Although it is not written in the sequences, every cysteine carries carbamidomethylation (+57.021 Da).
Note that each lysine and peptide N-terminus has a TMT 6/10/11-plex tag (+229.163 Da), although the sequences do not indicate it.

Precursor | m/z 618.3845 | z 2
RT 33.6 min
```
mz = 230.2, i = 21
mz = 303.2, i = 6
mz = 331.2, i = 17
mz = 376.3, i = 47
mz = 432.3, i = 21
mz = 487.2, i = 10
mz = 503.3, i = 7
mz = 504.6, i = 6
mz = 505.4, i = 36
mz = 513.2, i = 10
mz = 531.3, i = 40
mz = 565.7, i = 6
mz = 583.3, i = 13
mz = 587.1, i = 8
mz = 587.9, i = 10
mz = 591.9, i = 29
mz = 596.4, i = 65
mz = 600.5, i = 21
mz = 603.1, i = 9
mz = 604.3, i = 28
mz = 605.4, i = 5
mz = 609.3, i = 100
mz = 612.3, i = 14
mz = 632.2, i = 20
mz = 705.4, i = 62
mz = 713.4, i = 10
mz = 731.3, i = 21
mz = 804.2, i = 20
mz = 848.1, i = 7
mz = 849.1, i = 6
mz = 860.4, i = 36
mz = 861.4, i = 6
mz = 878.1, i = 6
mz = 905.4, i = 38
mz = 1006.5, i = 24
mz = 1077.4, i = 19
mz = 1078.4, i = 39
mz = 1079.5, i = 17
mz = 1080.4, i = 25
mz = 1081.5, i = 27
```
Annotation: {"376.3": "y1", "505.4": "y2", "604.3": "y3", "705.4": "y4", "804.2": "y5", "905.4": "y6", "331.2": "b1", "432.3": "b2", "531.3": "b3", "632.2": "b4", "731.3": "b5", "860.4": "b6", "487.2": "y2-H2O", "513.2": "b3-H2O", "713.4": "b5-H2O", "303.2": "a1", "503.3": "a3", "609.3": "parent-H2O^2+", "605.4": "y3 M+1", "861.4": "b6 M+1"}
Interpretation: TTVTVEK - 0.99
PTMs: only the fixed ones | Precursor error: +0.5 ppm | Explained intensity: 59% | Backbone bonds with an ion: 6 of 6 | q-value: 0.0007 | Precursor neutral mass: 1234.754 Da

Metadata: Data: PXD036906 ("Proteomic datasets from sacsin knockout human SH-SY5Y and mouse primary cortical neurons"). Species: Mus musculus. The protein sample was treated with trypsin for digestion. Fragmentation was done with CID. Fragment m/z values are accurate only to about 0.5.